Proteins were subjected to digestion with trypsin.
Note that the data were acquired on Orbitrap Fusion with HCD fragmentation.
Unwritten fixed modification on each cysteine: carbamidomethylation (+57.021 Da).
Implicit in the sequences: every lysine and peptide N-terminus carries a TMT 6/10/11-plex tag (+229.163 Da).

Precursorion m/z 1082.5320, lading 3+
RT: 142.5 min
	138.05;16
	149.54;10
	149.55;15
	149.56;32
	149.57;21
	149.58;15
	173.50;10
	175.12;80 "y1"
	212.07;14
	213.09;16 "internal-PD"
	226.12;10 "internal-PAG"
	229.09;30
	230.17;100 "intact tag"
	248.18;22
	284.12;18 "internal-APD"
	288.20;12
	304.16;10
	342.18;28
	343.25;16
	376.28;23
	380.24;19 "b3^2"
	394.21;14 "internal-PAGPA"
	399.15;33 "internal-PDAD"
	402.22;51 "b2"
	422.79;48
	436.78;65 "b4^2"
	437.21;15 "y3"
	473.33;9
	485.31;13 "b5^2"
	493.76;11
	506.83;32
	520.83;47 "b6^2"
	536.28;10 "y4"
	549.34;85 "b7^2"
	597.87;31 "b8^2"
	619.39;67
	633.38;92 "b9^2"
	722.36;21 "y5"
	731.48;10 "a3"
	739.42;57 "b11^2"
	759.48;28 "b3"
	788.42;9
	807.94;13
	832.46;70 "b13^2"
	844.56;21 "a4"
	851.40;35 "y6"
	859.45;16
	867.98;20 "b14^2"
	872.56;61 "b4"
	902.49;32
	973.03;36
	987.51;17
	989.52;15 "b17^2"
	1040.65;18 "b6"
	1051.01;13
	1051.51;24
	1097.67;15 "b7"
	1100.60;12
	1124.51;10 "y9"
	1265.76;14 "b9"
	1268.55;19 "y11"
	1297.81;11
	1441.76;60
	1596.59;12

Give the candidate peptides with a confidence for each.
GN[+0.9840]KIPAGPAPDADAAGDSGASDEWVFDR (high)

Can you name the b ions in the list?
b2, b3, b4, b5, b6, b7, b8, b9, b11, b13, b14 and b17.

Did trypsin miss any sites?
1 skipped, after K3.

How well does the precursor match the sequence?
Using the theoretical m/z of 1082.5299, one obtains an error of +1.9 ppm.